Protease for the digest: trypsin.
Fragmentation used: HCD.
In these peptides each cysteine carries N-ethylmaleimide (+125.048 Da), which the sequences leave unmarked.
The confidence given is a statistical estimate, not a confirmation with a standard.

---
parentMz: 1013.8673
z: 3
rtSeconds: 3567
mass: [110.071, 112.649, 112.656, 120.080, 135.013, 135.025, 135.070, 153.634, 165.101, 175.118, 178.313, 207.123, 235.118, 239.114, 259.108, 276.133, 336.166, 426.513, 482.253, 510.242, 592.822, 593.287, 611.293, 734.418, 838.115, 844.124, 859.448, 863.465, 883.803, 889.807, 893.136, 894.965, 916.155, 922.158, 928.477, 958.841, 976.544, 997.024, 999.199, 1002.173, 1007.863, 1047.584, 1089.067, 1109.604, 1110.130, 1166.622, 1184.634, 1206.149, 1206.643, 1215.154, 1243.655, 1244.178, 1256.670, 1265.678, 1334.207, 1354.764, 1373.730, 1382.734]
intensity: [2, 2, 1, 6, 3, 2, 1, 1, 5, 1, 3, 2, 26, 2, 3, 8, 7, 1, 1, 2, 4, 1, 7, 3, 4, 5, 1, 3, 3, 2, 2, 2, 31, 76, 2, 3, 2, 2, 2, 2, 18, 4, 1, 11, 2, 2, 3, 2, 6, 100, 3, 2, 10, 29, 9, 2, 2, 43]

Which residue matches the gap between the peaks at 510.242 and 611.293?
A residue mass of 101.048, that of threonine (T), matches the observed gap of 101.051.

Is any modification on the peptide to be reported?
No, there is none to report.

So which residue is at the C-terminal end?
That is arginine (R).

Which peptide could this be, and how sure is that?
FQPHTPNPATRPQNVGIHAIEVYSPLR (high)

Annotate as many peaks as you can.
[(110.07, "imm. H"), (120.08, "imm. F"), (175.12, "y1"), (207.12, "int(PH-CO)"), (235.12, "int(PH)"), (239.11, "int(HT)"), (259.11, "b2-NH3"), (276.13, "b2"), (336.17, "int(PHT)"), (482.25, "a4"), (510.24, "b4"), (592.82, "y10^2"), (593.29, "b5-H2O"), (611.29, "b5"), (734.42, "y6"), (863.47, "y7"), (889.81, "y24^3"), (922.16, "y25^3"), (928.48, "b17^2"), (976.54, "y8"), (997.02, "b18^2"), (1007.86, "prec-H2O^3"), (1047.58, "y9"), (1089.07, "b20^2"), (1109.60, "y20^2"), (1166.62, "y21^2"), (1184.63, "y10"), (1206.15, "y22-H2O^2"), (1206.64, "y22-NH3^2"), (1215.15, "y22^2"), (1256.67, "y23-H2O^2"), (1265.68, "y23^2"), (1334.21, "y24^2"), (1354.76, "y12"), (1373.73, "y25-H2O^2"), (1382.73, "y25^2")]